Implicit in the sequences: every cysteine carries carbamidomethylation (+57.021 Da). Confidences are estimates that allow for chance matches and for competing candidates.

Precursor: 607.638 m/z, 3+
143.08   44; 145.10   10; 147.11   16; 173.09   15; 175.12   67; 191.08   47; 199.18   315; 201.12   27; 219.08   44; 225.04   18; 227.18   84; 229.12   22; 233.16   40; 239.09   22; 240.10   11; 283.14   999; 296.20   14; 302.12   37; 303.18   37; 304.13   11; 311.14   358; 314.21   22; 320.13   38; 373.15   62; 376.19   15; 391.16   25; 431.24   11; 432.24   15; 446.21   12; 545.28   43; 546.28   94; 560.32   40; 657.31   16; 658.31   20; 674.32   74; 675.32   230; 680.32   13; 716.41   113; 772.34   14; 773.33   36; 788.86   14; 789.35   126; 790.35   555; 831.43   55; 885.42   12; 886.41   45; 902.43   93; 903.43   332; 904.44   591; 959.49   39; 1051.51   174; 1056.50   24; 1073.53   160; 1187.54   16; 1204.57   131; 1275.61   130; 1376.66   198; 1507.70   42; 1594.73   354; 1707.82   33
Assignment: IISMTAMNQDGVRQEK
Probability correct: 90%
PTMs: none
Theoretical neutral mass: 1819.8921 Da
Order taken from the database: G11-V12, R13-E15
What each peak is:
y1: 147.11
y4: 560.32
y6: 716.41
y7: 831.43
y8: 959.49
y9: 1073.53
y10: 1204.57
y11: 1275.61
y12: 1376.66
y13: 1507.70
y14: 1594.73
y15: 1707.82
b2: 227.18
b3: 314.21
y9-NH3: 1056.50
y10-NH3: 1187.54
y12-NH3^2: 680.32
y14-H2O^2: 788.86
y14-NH3^2: 789.35
b3-H2O: 296.20
a2: 199.18
internal-SMT-H2O: 302.12
internal-MTA: 304.13
internal-SMT: 320.13
internal-SMTA: 391.16

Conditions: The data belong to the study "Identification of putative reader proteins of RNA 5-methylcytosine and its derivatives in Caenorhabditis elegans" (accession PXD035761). Source organism: Caenorhabditis elegans. Experimental condition: material: whole worm lysate, RNA bait pulldown; time: gravid adult; medium: NGM plates with E. coli HB101. The enzyme used for digestion was trypsin. Instrument used: Q Exactive. Note that fragments of known charge are reported as if singly charged.